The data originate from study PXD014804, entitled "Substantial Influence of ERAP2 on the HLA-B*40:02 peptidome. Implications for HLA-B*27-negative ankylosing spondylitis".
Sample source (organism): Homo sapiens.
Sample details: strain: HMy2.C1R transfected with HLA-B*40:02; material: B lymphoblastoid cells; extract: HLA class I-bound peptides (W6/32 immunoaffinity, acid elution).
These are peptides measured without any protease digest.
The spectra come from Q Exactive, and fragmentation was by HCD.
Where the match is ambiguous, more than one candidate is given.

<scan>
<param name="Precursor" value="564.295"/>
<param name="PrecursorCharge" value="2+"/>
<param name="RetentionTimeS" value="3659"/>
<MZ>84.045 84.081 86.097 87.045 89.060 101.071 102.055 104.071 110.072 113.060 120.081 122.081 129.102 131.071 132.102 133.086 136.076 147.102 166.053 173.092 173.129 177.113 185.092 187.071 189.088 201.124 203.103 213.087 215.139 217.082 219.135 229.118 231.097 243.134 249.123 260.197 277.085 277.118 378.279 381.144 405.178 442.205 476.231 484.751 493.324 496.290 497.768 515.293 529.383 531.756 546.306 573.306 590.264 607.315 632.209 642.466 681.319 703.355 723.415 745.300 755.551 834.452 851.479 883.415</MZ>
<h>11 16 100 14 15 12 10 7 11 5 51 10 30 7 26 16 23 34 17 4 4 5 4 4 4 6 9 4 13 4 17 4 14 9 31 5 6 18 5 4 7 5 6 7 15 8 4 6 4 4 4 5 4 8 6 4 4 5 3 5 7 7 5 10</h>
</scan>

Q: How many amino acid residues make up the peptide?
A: 9 residues in total.

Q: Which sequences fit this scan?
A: FEQVQHNLL, probability 99%

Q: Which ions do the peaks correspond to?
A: 132.102 (y1); 496.290 (y4); 723.415 (y6); 851.479 (y7); 277.118 (b2); 405.178 (b3); 883.415 (b7); 442.205 (b7 2+); 607.315 (y5-NH3); 834.452 (y7-NH3); 249.123 (a2); 84.045 (imm. E-H2O); 86.097 (imm. L/I); 101.071 (imm. Q); 102.055 (imm. E); 110.072 (imm. H); 120.081 (imm. F)

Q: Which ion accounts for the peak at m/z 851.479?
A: m/z 851.479 is y7: the last 7 residues (QVQHNLL), charge 1+.